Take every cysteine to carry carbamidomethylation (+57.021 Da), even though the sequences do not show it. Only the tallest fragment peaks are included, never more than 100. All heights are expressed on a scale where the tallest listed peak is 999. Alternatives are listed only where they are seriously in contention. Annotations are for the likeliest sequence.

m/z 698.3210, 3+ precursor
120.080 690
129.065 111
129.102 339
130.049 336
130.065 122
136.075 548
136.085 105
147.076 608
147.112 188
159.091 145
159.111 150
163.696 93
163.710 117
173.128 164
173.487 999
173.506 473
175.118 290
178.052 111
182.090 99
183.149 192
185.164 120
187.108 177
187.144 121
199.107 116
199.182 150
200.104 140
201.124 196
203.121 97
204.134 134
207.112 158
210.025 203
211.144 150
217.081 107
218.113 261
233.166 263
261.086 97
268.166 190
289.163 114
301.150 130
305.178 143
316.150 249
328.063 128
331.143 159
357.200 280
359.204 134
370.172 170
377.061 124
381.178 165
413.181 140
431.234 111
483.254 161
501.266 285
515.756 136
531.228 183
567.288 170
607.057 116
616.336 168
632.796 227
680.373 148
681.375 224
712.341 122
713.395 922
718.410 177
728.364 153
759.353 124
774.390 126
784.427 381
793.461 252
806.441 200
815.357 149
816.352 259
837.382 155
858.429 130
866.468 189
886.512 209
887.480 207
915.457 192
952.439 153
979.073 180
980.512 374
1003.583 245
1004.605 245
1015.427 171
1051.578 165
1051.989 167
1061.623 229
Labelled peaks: immonium F = 120.080 | immonium Y = 136.075 | y1+ = 175.118 | a2+ = 207.112 | y2+ = 289.163 | y6++ = 357.200 | y5+ = 616.336 | y6+ = 713.395 | y7+ = 784.427 | y8+ = 915.457 | b9+ = 1015.427
Sequence: AYSFCGTVEYMAPEVVNR
How sure: highly likely
Calculated mass: 2091.9394 Da
Matched intensity: 21%
Bonds covered: 7 of 17
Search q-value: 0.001
Measured neutral mass: 2091.941 Da
Order taken from the database: A1-E9, E14-V16

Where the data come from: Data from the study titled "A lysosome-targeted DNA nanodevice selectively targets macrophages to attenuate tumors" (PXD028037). Sample from Mus musculus. Proteins were subjected to digestion with trypsin. Data were collected with HCD fragmentation on Orbitrap Fusion Lumos.